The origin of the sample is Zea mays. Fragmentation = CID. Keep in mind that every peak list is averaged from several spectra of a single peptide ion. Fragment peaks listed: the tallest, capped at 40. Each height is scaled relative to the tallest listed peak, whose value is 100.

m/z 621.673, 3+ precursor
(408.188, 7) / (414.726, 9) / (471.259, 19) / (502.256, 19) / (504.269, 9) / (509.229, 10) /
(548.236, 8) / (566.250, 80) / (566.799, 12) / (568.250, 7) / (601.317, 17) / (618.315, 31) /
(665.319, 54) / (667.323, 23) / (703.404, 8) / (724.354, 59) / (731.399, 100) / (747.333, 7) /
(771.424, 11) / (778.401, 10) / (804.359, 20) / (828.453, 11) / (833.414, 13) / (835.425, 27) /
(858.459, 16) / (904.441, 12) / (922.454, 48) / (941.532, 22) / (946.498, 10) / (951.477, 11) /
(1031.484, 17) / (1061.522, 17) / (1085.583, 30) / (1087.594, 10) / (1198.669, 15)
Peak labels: 408.19 = y3; 509.23 = y4; 566.25 = y5; 665.32 = y6; 778.40 = y7; 835.43 = y8; 922.45 = y9; 566.80 = y11²⁺; 618.32 = b5; 731.40 = b6; 828.45 = b7; 414.73 = b7²⁺; 941.53 = b8; 1085.58 = b10; 1198.67 = b11; 502.26 = y5-CH4SO; 548.24 = y5-H2O; 601.32 = y6-CH4SO; 771.42 = y8-CH4SO; 858.46 = y9-CH4SO; 904.44 = y9-H2O; 703.40 = a6
Sequences that fit: {"KDVQFLPISGLVGTNM[Oxidation]K": "99%"}
Modified residues: oxidation on M16; Calculated monoisotopic mass: 1861.9972 Da; Order taken from the database: K1-F5, N15-K17